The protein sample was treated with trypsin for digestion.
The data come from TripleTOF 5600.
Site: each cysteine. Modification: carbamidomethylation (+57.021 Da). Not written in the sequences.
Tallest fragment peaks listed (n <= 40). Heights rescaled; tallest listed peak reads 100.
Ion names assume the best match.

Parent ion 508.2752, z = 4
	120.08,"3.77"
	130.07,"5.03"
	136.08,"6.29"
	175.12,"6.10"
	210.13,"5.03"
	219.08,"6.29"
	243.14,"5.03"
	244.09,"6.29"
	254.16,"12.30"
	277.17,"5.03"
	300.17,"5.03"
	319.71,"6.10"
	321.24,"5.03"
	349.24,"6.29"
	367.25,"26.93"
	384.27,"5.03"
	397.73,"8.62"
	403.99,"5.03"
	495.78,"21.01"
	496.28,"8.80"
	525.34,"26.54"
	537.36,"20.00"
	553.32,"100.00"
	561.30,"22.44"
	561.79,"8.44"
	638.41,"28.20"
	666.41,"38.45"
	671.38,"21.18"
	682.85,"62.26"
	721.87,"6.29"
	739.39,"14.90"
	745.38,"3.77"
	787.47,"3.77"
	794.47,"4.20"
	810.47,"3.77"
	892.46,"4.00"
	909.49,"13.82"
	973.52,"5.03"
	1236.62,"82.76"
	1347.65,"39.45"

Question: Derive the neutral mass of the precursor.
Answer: 2029.072 Da, which is the difference m/z − 1.00728 multiplied by 4.

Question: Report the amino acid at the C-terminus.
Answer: R = arginine.

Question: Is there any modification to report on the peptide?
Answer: No reportable modification.

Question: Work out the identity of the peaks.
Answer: {"175.12": "y1 +R", "671.38": "y6", "495.78": "y8(2+) +YR", "561.30": "y9(2+) +M", "1236.62": "y10 +D", "682.85": "y11(2+) +Q", "739.39": "y12(2+) +L", "254.16": "b2 +RP", "367.25": "b3 +L", "553.32": "b4 +W", "666.41": "b5 +L", "794.47": "b6 +Q", "397.73": "b6(2+)", "909.49": "b7 +D", "810.47": "y7-NH3", "973.52": "y8-NH3", "1347.65": "y11-NH3", "349.24": "b3-H2O", "892.46": "b7-NH3", "638.41": "a5", "244.09": "QD internal", "300.17": "LW internal", "136.08": "imm Y"}

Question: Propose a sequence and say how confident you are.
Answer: RPLWLQDMYRPLNATR
Chance of being right: 99%

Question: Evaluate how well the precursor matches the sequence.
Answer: Theoretical m/z 508.2743; mass error +1.8 ppm.

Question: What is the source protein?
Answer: Leucine-rich repeat-containing protein 37A (A0A480VF63), residues 2074 to 2089; number of other genes with the same peptide: 15.

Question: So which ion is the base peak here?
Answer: m/z: 553.32 | Ion: b4 | Description: the first 4 residues (RPLW), charge 1+

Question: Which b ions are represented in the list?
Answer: b2, b3, b4, b5, b6 and b7.